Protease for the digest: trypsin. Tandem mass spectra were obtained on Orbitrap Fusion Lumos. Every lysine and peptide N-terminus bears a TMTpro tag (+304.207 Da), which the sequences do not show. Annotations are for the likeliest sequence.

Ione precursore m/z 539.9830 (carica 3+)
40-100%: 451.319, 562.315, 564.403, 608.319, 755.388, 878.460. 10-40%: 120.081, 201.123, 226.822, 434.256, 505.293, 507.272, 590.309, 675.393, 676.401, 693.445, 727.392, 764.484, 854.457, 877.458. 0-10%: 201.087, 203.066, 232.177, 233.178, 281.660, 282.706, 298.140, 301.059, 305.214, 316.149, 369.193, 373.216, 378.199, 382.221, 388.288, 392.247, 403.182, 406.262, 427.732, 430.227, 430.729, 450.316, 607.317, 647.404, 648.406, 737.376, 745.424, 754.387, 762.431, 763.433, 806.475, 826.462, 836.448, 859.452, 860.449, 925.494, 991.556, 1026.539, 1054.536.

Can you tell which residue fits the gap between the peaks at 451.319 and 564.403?
The residue mass of leucine or isoleucine (L/I) is 113.084, which matches the gap of 113.084.

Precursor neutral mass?
Computed: 1616.927 Da. Method: (m/z − 1.00728) × 3.

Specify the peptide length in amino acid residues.
Residues: 9.

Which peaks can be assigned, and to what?
y1 +K 451.32, y2 +L 564.40, y2++ 282.71, y3 +E 693.45, y4 +A 764.48, b1 +S 392.25, b2 +N[Deamidated] 507.27, b3 +T 608.32, b4 +F 755.39, b5 +V 854.46, b6 +A 925.49, b7 +E 1054.54, b3-H2O 590.31, b4-H2O 737.38, b5-H2O 836.45, a4 727.39, a5 826.46, a7 1026.54, int. AE 201.09, F immonium 120.08, tag ion 305.21

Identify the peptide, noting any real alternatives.
1. SN[Deamidated]TFVAELK [almost certain]

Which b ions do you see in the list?
b1, b2, b3, b4, b5, b6 and b7.

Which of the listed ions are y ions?
y1, y2, y3 and y4.

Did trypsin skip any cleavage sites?
No, none.